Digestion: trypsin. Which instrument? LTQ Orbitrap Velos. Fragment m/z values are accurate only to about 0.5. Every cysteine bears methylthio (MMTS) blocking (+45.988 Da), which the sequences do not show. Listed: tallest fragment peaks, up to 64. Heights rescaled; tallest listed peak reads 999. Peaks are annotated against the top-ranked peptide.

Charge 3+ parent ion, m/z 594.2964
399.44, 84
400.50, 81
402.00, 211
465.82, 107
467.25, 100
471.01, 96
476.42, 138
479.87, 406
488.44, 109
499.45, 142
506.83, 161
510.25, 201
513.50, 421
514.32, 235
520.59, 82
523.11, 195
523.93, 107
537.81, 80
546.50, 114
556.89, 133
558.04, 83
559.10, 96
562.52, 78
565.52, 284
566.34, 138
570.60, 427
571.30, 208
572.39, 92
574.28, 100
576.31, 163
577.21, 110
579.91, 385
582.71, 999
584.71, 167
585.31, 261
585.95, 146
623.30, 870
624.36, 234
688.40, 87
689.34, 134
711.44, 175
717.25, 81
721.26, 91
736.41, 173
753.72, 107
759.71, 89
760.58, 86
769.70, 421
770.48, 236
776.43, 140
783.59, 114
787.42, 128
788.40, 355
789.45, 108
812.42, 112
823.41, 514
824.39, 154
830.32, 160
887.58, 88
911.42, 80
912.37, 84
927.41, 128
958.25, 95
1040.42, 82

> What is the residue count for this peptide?
The peptide has 15 residues.

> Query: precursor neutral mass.
1779.867 Da. Working: subtract the proton mass 1.00728 from the m/z, then multiply by 3.

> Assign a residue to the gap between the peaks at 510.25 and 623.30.
Gap 113.05: leucine or isoleucine (L/I), residue mass 113.08.

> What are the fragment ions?
510.25 is y4; 623.30 is y5; 736.41 is y6; 823.41 is y7; 476.42 is y8²⁺; 717.25 is b6; 830.32 is b7; 479.87 is b8²⁺; 523.11 is b9²⁺; 579.91 is b10²⁺; 574.28 is a5; 624.36 is y5 iso1; 824.39 is y7 iso1

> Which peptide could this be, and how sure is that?
VYSHDDIQSIIEYAK (99%)

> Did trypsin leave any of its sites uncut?
Count: 0.

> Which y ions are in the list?
y4, y5, y6, y7 and y8.

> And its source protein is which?
Beta-hexosaminidase (BEMITA_LOCUS158, A0AAI8Y3F7), residues 295 to 309.

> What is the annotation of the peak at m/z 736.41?
At m/z 736.41: y6, corresponding to the last 6 residues (IIEYAK), charge 1+.